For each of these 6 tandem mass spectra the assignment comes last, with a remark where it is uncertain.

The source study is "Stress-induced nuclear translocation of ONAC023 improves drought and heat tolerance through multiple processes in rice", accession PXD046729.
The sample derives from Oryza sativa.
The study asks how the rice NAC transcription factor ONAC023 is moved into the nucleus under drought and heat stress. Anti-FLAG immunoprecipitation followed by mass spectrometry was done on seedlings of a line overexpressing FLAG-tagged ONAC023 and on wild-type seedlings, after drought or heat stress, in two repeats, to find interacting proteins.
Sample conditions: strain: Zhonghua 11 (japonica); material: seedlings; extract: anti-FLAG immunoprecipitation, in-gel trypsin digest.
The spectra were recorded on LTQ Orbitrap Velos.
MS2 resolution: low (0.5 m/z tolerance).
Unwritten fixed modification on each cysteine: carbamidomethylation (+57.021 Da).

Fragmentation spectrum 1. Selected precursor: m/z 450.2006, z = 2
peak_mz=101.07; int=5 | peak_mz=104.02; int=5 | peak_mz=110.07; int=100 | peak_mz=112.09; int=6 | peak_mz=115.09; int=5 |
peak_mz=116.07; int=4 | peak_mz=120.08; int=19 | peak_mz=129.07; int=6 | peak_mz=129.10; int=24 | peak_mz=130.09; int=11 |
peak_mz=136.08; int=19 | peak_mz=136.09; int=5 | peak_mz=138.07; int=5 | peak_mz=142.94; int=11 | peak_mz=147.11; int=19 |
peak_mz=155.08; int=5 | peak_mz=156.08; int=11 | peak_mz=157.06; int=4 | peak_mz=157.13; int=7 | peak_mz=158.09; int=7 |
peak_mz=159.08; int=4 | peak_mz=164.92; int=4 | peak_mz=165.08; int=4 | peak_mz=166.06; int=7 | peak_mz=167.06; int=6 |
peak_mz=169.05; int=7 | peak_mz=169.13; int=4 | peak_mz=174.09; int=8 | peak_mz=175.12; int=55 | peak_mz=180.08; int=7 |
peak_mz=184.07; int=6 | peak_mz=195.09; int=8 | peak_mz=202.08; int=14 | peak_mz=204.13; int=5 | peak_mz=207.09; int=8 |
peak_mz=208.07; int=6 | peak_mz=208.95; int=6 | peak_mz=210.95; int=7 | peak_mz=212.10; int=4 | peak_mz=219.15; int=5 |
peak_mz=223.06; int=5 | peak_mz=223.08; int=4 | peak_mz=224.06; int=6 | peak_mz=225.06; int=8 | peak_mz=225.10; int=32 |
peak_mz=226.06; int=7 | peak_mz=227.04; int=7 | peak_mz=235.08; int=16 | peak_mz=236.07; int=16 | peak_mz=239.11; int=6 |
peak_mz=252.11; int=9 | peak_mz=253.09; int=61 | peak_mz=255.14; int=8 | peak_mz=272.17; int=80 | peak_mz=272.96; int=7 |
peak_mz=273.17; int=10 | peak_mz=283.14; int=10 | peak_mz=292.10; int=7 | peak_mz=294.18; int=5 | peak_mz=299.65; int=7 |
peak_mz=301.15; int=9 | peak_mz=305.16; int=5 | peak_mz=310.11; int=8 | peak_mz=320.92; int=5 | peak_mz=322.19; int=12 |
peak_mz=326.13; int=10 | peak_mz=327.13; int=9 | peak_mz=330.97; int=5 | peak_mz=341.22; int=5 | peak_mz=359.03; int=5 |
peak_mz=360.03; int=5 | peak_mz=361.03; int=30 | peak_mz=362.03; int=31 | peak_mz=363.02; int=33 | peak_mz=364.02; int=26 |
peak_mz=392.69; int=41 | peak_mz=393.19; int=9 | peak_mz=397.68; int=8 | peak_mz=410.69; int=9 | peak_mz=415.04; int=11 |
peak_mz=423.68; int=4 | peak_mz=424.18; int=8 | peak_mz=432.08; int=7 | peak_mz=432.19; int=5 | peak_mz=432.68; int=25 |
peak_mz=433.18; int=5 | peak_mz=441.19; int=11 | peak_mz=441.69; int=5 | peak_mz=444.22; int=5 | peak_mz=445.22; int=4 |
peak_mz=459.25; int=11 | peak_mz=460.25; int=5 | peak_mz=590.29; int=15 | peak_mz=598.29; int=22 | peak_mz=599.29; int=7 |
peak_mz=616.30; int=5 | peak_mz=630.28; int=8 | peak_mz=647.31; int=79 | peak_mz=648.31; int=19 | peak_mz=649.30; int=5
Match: no reliable match

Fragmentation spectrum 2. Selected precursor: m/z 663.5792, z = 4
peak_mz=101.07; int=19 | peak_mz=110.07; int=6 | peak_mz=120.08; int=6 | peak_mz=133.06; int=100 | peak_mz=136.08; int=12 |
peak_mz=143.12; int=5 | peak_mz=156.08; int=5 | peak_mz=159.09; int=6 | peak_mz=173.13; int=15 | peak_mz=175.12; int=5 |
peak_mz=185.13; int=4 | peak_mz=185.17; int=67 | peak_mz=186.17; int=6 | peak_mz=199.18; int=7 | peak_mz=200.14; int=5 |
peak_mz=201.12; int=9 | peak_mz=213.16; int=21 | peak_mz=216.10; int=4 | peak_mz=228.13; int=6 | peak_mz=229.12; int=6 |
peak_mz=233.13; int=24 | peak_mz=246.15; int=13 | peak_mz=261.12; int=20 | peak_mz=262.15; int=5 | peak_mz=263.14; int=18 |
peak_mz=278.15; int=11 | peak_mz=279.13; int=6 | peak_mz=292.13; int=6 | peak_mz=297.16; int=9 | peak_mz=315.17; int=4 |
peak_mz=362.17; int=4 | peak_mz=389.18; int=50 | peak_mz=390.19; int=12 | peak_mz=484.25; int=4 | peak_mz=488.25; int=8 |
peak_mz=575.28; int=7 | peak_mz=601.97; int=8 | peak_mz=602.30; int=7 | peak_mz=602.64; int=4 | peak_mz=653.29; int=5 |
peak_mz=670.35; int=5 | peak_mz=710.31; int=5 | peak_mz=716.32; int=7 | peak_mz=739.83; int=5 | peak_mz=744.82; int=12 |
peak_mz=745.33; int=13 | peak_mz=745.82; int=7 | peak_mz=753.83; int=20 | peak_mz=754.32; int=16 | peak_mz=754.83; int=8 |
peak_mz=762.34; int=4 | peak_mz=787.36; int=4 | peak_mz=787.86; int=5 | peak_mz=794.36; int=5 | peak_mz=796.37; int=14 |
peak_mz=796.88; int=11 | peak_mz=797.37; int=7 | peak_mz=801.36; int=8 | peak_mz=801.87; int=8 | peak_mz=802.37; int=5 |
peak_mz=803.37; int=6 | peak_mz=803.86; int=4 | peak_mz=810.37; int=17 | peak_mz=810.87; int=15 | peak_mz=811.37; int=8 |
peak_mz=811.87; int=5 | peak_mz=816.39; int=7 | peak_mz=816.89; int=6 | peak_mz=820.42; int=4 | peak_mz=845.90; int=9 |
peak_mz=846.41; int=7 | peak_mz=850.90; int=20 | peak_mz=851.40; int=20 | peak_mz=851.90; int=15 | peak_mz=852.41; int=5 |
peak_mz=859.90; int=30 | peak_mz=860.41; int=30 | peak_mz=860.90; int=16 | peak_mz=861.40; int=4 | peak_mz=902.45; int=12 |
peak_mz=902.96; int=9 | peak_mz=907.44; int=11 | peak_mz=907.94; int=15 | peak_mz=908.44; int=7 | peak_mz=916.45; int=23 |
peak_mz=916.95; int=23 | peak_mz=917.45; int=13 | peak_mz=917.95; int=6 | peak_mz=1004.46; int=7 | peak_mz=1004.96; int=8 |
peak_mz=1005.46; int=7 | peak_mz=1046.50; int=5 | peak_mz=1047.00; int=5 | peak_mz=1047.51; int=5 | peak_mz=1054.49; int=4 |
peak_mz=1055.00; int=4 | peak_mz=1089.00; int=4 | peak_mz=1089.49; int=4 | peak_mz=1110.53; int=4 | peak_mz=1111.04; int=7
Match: unidentified

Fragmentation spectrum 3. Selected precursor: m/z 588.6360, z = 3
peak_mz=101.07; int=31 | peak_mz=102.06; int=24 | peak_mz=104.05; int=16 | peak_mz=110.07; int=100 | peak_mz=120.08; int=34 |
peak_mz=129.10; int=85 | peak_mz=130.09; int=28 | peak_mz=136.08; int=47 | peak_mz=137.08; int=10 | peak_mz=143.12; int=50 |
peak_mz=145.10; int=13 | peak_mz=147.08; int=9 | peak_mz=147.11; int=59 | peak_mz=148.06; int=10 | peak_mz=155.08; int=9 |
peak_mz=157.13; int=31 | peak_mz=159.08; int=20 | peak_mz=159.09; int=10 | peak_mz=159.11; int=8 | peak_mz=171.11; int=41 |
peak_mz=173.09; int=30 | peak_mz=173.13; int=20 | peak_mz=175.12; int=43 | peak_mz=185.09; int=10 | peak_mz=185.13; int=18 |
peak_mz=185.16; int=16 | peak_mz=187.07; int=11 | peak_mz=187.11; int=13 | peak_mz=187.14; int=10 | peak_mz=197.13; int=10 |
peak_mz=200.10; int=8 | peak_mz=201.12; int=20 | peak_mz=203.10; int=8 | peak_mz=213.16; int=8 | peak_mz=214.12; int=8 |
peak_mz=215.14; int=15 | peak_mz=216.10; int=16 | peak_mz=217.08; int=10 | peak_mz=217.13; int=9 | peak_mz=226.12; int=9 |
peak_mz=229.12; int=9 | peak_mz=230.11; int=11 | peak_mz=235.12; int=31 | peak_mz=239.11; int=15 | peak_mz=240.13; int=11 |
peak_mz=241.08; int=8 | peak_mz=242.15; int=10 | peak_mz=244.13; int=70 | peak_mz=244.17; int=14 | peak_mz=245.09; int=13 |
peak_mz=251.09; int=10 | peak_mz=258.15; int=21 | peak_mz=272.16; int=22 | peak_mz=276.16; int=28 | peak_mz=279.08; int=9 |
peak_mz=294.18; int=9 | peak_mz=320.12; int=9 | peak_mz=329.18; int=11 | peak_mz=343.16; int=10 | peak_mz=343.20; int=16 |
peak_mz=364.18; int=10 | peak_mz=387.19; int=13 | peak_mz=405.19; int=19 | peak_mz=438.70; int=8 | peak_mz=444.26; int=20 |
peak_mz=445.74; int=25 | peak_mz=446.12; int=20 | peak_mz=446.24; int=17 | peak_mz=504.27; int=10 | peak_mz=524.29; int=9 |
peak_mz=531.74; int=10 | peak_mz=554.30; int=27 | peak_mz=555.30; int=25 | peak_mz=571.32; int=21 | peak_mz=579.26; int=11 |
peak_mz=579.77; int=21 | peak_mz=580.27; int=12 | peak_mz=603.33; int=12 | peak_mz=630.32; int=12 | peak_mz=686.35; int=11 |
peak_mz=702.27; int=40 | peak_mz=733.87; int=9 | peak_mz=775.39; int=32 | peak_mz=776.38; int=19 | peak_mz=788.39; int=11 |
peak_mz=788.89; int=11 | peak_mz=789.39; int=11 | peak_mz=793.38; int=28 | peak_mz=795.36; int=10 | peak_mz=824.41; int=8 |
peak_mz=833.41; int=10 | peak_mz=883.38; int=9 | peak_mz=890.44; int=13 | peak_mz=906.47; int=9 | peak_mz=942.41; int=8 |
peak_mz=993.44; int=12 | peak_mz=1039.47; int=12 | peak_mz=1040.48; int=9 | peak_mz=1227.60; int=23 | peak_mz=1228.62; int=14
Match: unknown

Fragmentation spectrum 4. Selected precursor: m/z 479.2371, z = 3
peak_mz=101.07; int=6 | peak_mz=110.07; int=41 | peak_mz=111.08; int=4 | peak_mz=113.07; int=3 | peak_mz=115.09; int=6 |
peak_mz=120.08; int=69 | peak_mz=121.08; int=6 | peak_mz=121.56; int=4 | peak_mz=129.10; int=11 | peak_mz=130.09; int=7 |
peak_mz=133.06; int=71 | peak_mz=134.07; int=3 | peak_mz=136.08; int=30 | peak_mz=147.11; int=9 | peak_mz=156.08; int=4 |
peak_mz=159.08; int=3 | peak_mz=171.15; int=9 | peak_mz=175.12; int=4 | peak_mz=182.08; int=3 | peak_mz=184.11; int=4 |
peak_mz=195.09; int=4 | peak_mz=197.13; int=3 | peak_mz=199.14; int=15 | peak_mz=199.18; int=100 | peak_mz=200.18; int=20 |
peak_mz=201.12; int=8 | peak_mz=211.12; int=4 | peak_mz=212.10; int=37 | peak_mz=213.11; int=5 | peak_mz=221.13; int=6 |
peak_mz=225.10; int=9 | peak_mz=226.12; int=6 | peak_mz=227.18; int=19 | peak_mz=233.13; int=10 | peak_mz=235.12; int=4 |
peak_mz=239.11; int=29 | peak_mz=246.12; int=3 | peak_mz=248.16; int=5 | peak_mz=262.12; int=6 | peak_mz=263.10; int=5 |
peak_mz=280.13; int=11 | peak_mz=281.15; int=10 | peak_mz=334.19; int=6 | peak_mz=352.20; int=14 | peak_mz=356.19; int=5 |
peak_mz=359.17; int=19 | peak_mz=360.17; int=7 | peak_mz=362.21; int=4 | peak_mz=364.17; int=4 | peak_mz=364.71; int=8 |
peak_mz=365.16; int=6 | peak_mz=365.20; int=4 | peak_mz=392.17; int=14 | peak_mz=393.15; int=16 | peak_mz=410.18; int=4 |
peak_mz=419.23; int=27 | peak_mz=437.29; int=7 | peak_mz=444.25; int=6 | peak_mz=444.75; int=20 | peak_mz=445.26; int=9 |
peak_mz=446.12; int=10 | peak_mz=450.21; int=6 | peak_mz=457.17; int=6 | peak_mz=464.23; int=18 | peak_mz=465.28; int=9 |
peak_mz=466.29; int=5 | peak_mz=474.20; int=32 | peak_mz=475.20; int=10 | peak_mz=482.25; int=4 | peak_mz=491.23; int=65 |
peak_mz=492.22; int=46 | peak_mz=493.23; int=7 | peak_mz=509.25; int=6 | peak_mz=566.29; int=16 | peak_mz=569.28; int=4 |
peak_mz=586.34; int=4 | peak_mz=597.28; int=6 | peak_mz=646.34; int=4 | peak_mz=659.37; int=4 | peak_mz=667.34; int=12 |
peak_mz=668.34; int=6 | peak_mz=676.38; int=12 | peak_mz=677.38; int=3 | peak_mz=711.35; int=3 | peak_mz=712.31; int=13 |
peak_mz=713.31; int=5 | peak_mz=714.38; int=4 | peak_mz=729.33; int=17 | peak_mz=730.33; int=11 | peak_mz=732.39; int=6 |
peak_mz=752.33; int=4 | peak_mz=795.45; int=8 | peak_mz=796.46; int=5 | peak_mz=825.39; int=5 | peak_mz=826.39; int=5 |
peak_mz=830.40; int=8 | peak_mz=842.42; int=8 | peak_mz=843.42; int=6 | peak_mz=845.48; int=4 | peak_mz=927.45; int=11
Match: (ac)-IS(ph)HELKMDLVK as its M+1 isotope
Probability correct: 99%
Could also be: none
Fragment annotation:
b4-H3PO4+	491.23
immonium H	110.07
y4+	474.20
y3+	359.17
y1-H2O+	129.10
y4+ M+1	475.20
y1+	147.11
b2-H3PO4+	225.10
b6+	830.40
y3+ M+1	360.17
b6-H3PO4+	732.39
b3-H3PO4+	362.21
b1+	156.08

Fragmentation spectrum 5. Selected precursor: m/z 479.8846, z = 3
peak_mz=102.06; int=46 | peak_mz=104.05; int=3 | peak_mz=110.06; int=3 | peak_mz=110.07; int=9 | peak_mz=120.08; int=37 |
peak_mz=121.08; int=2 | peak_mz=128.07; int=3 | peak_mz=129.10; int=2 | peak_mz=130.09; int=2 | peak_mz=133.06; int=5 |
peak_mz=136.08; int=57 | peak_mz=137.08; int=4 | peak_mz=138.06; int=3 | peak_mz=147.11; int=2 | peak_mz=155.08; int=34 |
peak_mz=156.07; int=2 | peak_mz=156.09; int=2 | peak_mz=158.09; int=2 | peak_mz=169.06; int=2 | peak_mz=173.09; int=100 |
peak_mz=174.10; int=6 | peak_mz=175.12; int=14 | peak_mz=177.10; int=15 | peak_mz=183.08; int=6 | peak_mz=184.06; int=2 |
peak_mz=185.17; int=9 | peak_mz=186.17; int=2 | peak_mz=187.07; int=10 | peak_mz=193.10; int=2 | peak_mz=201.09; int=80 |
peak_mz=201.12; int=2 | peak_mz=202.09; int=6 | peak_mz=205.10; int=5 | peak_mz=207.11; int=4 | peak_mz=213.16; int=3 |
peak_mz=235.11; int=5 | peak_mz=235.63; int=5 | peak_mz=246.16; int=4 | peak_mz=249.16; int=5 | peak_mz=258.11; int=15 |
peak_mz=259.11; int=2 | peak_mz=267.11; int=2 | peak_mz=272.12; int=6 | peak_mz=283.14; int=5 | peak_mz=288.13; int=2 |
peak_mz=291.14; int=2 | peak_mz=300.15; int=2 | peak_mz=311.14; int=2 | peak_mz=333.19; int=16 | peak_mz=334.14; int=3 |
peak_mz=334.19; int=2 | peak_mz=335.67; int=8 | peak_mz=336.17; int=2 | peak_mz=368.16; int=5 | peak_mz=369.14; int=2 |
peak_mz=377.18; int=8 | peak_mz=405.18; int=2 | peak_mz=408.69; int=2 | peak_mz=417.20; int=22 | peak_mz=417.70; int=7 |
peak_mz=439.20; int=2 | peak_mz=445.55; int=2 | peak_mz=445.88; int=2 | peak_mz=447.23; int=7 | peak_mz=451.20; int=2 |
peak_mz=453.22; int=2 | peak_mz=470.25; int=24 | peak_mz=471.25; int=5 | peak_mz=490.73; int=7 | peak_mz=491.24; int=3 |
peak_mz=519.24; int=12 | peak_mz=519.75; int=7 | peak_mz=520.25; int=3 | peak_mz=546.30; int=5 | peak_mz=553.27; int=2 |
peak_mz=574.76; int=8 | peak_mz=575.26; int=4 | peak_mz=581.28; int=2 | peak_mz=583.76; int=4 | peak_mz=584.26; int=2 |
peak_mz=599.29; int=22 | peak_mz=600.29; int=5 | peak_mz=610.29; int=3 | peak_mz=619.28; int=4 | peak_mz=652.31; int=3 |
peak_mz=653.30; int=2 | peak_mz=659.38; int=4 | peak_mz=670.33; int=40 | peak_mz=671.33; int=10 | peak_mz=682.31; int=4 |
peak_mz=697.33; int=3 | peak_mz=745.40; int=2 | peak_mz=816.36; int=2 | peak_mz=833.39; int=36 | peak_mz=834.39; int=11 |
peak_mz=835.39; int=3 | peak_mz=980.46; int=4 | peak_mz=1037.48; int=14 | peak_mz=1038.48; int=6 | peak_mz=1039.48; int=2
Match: no confident match

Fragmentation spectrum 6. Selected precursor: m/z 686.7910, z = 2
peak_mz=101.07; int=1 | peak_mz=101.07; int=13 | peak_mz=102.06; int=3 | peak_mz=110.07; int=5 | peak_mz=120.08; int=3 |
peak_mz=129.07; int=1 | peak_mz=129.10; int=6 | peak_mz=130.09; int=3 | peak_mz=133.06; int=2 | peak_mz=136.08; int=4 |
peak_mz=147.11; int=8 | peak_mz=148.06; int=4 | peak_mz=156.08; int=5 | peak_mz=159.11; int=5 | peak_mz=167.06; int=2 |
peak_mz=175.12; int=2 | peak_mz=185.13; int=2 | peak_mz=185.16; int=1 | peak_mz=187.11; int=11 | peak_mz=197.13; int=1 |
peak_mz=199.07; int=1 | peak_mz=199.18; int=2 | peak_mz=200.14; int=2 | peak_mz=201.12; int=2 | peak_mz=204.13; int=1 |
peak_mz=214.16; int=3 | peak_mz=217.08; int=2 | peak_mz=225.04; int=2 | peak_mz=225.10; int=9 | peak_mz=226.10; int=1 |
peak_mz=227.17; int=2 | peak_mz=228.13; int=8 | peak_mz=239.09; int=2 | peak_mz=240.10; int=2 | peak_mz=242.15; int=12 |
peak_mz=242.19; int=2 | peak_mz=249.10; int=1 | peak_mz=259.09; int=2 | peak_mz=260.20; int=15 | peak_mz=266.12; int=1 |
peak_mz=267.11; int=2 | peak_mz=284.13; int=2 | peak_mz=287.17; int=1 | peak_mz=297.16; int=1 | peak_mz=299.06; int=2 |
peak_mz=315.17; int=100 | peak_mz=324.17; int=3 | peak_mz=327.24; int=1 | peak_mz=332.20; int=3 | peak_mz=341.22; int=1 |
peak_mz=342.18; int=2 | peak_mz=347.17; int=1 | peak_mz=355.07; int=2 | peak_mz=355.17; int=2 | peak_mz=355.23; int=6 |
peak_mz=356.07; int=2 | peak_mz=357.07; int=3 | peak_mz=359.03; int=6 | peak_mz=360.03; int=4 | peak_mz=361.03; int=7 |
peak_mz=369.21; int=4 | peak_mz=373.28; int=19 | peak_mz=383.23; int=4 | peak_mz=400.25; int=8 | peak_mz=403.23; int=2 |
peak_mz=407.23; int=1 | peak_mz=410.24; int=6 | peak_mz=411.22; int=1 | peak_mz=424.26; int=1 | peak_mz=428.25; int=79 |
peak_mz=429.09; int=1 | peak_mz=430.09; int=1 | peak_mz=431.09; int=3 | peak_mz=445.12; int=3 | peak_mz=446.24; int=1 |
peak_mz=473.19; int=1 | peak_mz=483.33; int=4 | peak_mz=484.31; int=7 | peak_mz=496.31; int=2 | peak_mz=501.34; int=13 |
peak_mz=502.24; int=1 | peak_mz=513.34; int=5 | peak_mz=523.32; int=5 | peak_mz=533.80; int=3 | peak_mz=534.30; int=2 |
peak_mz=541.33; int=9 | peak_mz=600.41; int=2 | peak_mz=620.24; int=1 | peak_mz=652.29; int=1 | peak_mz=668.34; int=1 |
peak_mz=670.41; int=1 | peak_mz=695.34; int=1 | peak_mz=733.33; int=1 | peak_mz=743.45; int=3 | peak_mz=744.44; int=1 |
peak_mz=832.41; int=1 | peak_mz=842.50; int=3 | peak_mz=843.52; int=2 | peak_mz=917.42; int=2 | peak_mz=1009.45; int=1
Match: unidentified